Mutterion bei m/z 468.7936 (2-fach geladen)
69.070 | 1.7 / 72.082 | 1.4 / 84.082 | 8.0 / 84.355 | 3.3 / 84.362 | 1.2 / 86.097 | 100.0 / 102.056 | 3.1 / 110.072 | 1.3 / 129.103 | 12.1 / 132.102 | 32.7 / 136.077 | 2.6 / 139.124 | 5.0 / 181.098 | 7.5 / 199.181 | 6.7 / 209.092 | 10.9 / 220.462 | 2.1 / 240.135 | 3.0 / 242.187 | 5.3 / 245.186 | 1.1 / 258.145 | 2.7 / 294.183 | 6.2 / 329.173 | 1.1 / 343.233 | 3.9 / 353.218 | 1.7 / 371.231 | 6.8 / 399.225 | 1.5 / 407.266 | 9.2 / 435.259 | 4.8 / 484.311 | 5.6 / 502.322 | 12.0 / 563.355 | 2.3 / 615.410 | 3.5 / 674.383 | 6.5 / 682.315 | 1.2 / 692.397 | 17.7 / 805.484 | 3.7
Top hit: [-17.0265]-QPIIKEIL - near certain
PTMs: cyclisation to pyroglutamate on the N-terminus; Precursor mass error: +3.7 ppm; Intensity explained: 85%; Bonds covered: 6 of 7; Protein's organism: Homo sapiens; Precursor neutral mass: 935.573 Da; Stretches of unproven order: Q1-P2
Fragment matches: 86.097 [imm L/I] | 132.102 [y1] | 692.397 [b6] | 502.322 [y4] | 209.092 [b2] | 407.266 [a4] | 84.082 [imm K-NH3] | 181.098 [a2] | 371.231 [int IKE] | 674.383 [b6-H2O] | 294.183 [a3] | 484.311 [y4-H2O] | 242.187 [int IK] | 435.259 [b4] | 805.484 [b7] | 615.410 [y5] | 102.056 [imm E] | 240.135 [int KE-H2O] | 258.145 [int KE] | 563.355 [b5] | 353.218 [int IKE-H2O] | 245.186 [y2]

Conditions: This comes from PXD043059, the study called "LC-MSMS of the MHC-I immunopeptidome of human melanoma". Species of origin: Homo sapiens. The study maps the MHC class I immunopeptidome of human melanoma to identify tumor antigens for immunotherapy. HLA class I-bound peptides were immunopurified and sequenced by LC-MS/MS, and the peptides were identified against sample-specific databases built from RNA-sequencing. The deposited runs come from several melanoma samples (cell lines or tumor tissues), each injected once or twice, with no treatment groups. Note that the peptides were measured with no protease digestion. Instrument | orbitrap.